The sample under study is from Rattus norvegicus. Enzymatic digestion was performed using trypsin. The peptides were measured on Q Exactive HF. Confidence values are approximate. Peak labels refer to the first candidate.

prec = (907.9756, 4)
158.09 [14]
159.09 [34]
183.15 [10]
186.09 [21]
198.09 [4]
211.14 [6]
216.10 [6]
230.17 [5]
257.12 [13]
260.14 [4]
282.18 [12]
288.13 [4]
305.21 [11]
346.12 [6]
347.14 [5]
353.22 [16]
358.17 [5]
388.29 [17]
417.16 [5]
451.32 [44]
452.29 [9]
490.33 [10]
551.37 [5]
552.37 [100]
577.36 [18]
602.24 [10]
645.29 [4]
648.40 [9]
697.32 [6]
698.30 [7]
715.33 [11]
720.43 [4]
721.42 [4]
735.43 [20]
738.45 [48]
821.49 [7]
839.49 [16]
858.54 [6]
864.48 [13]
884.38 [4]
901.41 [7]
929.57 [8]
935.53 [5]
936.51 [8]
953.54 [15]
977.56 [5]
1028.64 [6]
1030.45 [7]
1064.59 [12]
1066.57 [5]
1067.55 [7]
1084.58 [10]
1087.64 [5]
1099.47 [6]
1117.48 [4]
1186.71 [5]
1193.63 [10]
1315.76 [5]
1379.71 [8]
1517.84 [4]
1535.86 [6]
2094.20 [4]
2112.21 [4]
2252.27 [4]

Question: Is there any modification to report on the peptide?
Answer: Yes, it carries a TMTpro tag on K17 and a TMTpro tag on K28.

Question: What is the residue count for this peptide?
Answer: Its length is 28 residues.

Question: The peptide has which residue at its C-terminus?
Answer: Lysine, i.e. K.

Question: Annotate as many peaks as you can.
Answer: {"y1 +K[TMTpro]": 451.32, "y2 +T": 552.37, "y3 +W": 738.45, "y4 +T": 839.49, "y5 +N": 953.54, "y6 +M": 1084.58, "y11": 1535.86, "y14 +SGK[TMTpro]": 2112.21, "b2 +NA": 186.09, "b3 +A": 257.12, "b4 +T": 358.17, "b6 +ED": 602.24, "b7 +L": 715.33, "b8 +W": 901.41, "b9 +E": 1030.45, "b10 +S": 1117.48, "y3-H2O": 720.43, "y3-NH3": 721.42, "y4-H2O": 821.49, "y5-H2O": 935.53, "y5-NH3": 936.51, "y6-H2O": 1066.57, "y6-NH3": 1067.55, "y11-H2O": 1517.84, "y14-H2O": 2094.20, "y16-H2O": 2252.27, "b7-H2O": 697.32, "b7-NH3": 698.30, "b8-NH3": 884.38, "b10-H2O": 1099.47, "a2": 158.09, "int(PI-CO)": 183.15, "int(NT-H2O)": 198.09, "int(PI)": 211.14, "int(NT)": 216.10, "int(TW-CO)": 260.14, "int(PIA)": 282.18, "int(TW)": 288.13, "int(TED)": 346.12, "int(MNT)": 347.14, "int(PIAA)": 353.22, "int(ATED)": 417.16, "int(PIAAV)": 452.29, "int(GK[TMTpro])": 490.33, "int(SGK[TMTpro])": 577.36, "int(ASGK[TMTpro])": 648.40, "immonium W": 159.09, "whole tag": 305.21}

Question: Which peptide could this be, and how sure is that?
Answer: NAATEDLWESLESASGK[TMTpro]PIAAVMNTWTK[TMTpro], 99%